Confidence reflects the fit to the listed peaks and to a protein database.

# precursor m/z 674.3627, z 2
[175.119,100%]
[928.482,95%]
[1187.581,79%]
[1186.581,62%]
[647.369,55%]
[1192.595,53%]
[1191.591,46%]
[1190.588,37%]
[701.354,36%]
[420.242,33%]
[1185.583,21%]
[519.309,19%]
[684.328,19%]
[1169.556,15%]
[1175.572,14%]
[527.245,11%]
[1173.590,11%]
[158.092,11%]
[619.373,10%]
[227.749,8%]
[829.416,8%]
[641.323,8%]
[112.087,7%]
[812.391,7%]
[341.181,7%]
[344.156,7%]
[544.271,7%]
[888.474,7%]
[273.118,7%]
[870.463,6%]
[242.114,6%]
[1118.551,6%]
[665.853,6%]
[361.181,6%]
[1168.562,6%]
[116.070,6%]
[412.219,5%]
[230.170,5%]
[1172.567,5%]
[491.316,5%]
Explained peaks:
ion	m/z
y1+ +R	175.119
y3+ +AD	361.181
y7+	701.354
y8+ +Q	829.416
y9+ +V	928.482
b1+ +[+304.2071]-D	420.242
b2+ +V	519.309
b3+ +Q	647.369
b6+ +PGS	888.474
y1-NH3+	158.092
y2-NH3+	273.118
y3-NH3+	344.156
y7-NH3+	684.328
y8-NH3+	812.391
b6-H2O+	870.463
a2+	491.316
a3+	619.373
prec-NH3++	665.853
int(PGS)	242.114
int(PGSV)	341.181
int(PGSVA)	412.219
int(PGSVAD)	527.245
immonium R-NH3	112.087
Interpretation: [+304.2071]-DVQPGSVADR
Probability: 99%
Mods: a TMTpro tag on the N-terminus | Elemental formula: C50[13C]7H95N15[15N]2O20 | Calculated monoisotopic mass: 1346.7115 Da | Mass error: -0.5 ppm | Share of listed intensity explained: 55% | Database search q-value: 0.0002 | Source protein: InaD-like protein (PATJ, Q8NI35) | Protein positions: 166-175 | Measured neutral mass: 1346.711 Da | Order not shown by the fragments: P4-S6, A8-D9

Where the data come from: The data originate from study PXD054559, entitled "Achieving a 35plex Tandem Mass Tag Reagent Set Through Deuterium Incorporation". Taxon: Homo sapiens. Conditions of this sample: material: cells. Proteins were proteolysed with trypsin. The fragmentation method was HCD.